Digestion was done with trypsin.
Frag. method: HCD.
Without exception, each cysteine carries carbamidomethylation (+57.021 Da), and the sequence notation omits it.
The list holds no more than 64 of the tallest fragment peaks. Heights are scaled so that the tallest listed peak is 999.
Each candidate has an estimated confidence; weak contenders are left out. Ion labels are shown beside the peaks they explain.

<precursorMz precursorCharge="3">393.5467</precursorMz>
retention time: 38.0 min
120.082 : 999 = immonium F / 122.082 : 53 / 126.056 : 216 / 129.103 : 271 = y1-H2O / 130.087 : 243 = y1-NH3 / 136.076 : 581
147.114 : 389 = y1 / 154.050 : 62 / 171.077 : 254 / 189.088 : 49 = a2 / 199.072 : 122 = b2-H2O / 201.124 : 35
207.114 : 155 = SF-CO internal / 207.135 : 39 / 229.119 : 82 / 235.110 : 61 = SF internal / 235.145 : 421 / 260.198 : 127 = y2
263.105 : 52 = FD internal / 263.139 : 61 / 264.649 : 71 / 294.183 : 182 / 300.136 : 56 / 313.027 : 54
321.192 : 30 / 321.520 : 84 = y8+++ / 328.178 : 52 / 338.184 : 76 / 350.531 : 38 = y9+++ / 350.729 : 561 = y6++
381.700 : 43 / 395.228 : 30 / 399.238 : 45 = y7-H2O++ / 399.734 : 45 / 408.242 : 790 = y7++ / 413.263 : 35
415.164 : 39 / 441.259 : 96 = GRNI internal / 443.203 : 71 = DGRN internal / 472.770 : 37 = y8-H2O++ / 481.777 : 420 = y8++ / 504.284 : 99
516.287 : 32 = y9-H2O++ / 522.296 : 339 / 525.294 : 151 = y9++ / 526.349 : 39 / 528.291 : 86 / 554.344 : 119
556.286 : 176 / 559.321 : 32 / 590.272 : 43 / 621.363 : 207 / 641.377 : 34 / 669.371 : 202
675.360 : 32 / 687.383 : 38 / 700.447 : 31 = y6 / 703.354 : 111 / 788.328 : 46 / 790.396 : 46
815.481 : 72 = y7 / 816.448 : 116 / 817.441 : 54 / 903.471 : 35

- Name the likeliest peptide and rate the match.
  ESFDGRNILK (confidence 0.99)